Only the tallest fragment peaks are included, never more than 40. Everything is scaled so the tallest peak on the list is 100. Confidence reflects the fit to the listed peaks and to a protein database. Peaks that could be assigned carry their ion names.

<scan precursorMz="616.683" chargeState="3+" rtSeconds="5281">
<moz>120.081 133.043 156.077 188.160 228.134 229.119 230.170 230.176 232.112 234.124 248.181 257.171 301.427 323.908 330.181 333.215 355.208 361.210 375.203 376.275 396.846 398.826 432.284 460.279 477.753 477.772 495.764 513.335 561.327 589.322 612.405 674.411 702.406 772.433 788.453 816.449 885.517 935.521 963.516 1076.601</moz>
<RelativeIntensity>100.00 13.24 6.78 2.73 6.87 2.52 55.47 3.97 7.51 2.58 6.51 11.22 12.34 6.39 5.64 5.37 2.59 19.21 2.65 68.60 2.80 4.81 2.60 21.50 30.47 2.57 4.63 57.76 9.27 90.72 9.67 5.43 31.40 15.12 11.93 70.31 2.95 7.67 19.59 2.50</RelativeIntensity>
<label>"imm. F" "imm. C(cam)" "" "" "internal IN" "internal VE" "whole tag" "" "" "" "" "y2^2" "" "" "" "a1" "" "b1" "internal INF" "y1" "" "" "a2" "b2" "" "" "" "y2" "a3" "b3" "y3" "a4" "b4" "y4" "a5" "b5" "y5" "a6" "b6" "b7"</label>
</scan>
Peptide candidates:
- (tmt)-MVEINFLC(cam)VHK(tmt), 0.99
Elemental formula: C78[13C]8H140N18[15N]2O20S2 | Matched intensity: 86% | Backbone bonds with an ion: 10 of 10 | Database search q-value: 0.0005

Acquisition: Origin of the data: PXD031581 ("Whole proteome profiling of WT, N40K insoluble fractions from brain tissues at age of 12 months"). Sample species: Mus musculus. Recorded for this sample: run type: fraction series; material: hippocampus; time: 12 months of age; extract: RIPA-insoluble fraction (8 M urea, 2% SDS); tmt mix: wild type and N40K transgenic; fraction: 32. The proteins had been digested by trypsin. Instrument = Q Exactive HF; fragmentation = HCD.